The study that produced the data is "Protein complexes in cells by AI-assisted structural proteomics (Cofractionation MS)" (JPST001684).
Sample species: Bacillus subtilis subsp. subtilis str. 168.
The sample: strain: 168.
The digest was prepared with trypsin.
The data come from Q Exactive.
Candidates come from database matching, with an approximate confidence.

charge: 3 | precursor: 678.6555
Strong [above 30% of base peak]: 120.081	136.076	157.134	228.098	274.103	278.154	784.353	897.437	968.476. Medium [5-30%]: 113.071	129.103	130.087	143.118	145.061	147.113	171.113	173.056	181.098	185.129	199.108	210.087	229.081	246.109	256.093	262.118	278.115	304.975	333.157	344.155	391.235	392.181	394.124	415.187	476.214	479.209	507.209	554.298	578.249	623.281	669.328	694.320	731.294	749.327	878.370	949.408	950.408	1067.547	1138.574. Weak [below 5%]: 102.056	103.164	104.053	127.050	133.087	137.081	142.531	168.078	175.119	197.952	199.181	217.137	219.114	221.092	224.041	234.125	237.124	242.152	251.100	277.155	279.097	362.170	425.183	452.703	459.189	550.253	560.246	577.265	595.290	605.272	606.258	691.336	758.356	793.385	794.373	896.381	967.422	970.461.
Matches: {"DGTPTYNFAVAIDDYLMK": "99%"}
PTMs: none
Mass error: -0.3 ppm
Source protein: Glutamate--tRNA ligase (gltX, P22250)
Protein's organism: Bacillus subtilis
Measured neutral mass: 2032.945 Da
Residues the ladder does not order: D1-G2, P4-F8
Marked peaks: 104.053 [immonium M], 120.081 [immonium F], 129.103 [y1-H2O], 130.087 [y1-NH3], 136.076 [immonium Y], 137.081 [immonium Y isotope], 143.118 [internal AV-CO], 145.061 [a2], 147.113 [y1], 157.134 [internal AI-CO], 171.113 [internal AV], 173.056 [b2], 181.098 [internal TP-H2O], 185.129 [internal AI], 199.108 [internal TP], 219.114 [internal FA], 234.125 [internal NF-CO], 242.152 [internal AVA], 246.109 [a3], 251.100 [internal DY-CO], 256.093 [b3-H2O], 262.118 [internal NF], 274.103 [b3], 277.155 [internal YL], 278.115 [internal YN], 278.154 [y2], 279.097 [internal DY], 333.157 [internal NFA], 362.170 [internal PTY], 391.235 [y3], 392.181 [internal DYL], 394.124 [internal DDY], 425.183 [internal YNF], 476.214 [internal PTYN], 507.209 [internal IDDY], 554.298 [y4], 623.281 [internal PTYNF], 669.328 [y5], 691.336 [y12-H2O^2], 694.320 [internal PTYNFA], 731.294 [b7-H2O], 784.353 [y6], 878.370 [b8-H2O], 896.381 [b8], 897.437 [y7], 949.408 [b9-H2O], 967.422 [b9], 968.476 [y8], 1067.547 [y9], 1138.574 [y10]